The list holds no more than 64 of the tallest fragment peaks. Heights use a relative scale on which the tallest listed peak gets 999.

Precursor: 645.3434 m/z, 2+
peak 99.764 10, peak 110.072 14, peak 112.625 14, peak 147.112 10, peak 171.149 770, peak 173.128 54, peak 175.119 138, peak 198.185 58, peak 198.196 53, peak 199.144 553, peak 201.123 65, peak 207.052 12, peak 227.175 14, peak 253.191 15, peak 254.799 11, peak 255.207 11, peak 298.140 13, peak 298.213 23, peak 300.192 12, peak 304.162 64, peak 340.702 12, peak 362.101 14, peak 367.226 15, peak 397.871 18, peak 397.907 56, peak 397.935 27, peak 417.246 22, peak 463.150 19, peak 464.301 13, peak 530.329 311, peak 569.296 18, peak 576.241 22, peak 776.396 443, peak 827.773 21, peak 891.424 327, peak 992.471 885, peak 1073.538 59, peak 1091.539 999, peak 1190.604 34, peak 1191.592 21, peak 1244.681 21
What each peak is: 1091.54: y9, 992.47: y8, 171.15: a2, 199.14: b2, 776.40: y6, 891.42: y7, 530.33: y4, 175.12: y1, 201.12: int VT, 304.16: y2, 1073.54: y9-H2O, 173.13: int VT-CO, 1190.60: y10, 298.21: b3, 417.25: y3, 463.15: int TDMD, 227.18: int LI, 362.10: int DMD, 300.19: int VVT
Proposed peptide: VVVTDMDLIER
How sure: near certain, 99%
Modifications: none
Elemental formula: C55H96N14O19S
Monoisotopic mass: 1288.6697 Da
Bonds covered: 9 of 10
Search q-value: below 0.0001
Precursor neutral mass: 1288.672 Da

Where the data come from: Species: Schistosoma mansoni. The sample: material: esophageal fragment; time: adult, 45 days after mouse infection. The digestion used trypsin.